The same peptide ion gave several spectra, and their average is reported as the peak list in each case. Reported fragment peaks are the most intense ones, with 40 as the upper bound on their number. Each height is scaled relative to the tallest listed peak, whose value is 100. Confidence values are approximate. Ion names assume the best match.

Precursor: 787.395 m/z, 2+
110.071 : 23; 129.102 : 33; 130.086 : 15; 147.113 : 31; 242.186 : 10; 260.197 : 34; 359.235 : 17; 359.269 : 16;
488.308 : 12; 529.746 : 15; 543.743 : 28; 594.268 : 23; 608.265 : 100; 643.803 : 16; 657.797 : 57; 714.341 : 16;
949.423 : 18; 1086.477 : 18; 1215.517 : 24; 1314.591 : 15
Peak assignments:
m/z 110.071: imm(H)
m/z 129.102: y_1-H2O
m/z 130.086: y_1-NH3
m/z 147.113: y_1
m/z 242.186: y_2-H2O
m/z 260.197: y_2
m/z 359.269: y_3
m/z 488.308: y_4
m/z 543.743: b_9++
m/z 608.265: b_10++
m/z 657.797: b_11++
m/z 714.341: b_12++
m/z 949.423: b_8
m/z 1086.477: b_9
m/z 1215.517: b_10
m/z 1314.591: b_11
Call: ATVMRETC(cam)HEVLK
Posterior probability: 0.90
Close rivals: none found
Modifications: carbamidomethylation on C8 | Monoisotopic mass: 1572.7752 Da | Explained intensity: 86%

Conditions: Sample species: Escherichia coli. Fragmentation used: HCD.